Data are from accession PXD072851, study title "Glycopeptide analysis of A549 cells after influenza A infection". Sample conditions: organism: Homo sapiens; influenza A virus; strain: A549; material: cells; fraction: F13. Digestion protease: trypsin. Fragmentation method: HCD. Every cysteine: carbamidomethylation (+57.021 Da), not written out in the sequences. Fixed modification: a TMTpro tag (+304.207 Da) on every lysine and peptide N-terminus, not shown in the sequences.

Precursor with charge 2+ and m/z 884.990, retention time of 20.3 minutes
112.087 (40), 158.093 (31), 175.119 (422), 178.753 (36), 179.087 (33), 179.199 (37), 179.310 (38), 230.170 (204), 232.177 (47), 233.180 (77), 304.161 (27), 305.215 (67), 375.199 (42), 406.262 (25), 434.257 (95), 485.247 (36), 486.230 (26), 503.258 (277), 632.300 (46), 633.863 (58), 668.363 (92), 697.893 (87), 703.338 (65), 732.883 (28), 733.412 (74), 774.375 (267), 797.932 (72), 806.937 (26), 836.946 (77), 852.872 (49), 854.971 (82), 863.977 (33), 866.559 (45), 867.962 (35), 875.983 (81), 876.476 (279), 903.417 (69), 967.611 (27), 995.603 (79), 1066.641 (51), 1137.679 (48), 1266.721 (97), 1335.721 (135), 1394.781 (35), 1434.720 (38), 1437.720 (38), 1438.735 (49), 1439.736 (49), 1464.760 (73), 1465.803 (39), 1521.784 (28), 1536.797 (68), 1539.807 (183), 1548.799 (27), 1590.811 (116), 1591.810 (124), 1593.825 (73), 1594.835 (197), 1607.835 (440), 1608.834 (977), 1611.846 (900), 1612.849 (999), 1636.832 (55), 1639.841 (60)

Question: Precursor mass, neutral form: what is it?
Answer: 1767.965 Da. Working: subtract the proton mass 1.00728 from the m/z, then multiply by 2.

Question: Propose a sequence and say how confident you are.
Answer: EKEAAEQAER - 99%

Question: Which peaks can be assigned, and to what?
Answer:
y1+	175.119
p-NH3++	876.476
y4+	503.258
y7+	774.375
y9+	1335.721
b6+	1266.721
b1+	434.257
y9++	668.363
b7++	697.893
p-H2O++	875.983
b3+	995.603
b8++	733.412
b9++	797.932
y8+	903.417
tag ion	305.215
y6+	703.338
b6++	633.863
b4+	1066.641
b5+	1137.679
y5+	632.300
b2+	866.559
y3+	375.199
imm. R-NH3	112.087
b8+	1465.803
y4-H2O+	485.247
b7+	1394.781
y1-NH3+	158.093
y2+	304.161
a3+	967.611
y4-NH3+	486.230
a1+	406.262

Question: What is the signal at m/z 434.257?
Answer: Assignment for m/z 434.257: b1+, i.e. the first residue (E), charge 1+.

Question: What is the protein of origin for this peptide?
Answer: SWI/SNF-related matrix-associated actin-dependent regulator of chromatin subfamily E member 1 (SMARCE1, Q969G3, Homo sapiens), residues 304 to 313.

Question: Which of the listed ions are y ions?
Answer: y1, y2, y3, y4, y5, y6, y7, y8 and y9.

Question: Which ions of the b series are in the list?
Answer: b1, b2, b3, b4, b5, b6, b7, b8 and b9.